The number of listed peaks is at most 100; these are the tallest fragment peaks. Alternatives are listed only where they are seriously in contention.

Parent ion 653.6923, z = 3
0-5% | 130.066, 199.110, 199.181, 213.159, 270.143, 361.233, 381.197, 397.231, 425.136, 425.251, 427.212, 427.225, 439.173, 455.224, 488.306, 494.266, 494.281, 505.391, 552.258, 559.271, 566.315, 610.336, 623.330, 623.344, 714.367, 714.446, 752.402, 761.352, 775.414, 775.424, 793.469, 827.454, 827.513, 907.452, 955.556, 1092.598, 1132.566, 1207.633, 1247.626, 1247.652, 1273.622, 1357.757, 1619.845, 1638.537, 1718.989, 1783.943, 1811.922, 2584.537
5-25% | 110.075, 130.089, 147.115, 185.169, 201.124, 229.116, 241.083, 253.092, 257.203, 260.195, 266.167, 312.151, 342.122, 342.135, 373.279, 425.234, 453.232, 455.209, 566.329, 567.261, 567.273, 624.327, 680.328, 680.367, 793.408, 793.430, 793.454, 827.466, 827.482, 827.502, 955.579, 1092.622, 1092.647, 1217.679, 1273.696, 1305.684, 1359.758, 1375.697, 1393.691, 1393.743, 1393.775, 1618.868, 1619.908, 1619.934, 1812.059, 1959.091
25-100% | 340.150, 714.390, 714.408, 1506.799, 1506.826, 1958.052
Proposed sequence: (pyro)-QEVILWDHKIPEDILK - 0.99
Modifications: cyclisation to pyroglutamate on the N-terminus
Monoisotopic mass: 1958.0513 Da
Error: +1.9 ppm
Share of listed intensity explained: 31%
Taxon: Homo sapiens
Observed mass: 1958.055 Da
Order not fixed by the main ion series: Q1-E2, P11-E12
What each peak is:
y1: 147.115
b2: 241.083
y2: 260.195
a3: 312.151
b3: 340.150
y3: 373.279
WDH internal: 439.173
b4: 453.232
IPED internal: 455.209
y4: 488.306
LWDH internal: 552.258
b5: 566.315
WDHK internal: 567.261
b10^2+: 623.330
y6: 714.408
b6: 752.402
y7: 827.482
y8: 955.579
y9: 1092.647
b9: 1132.566
y11: 1393.743
y12: 1506.826
y13: 1619.908
y14: 1718.989

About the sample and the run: Sample from Homo sapiens. No protease digestion was performed before the peptides were measured. Instrument for these spectra: TripleTOF 5600.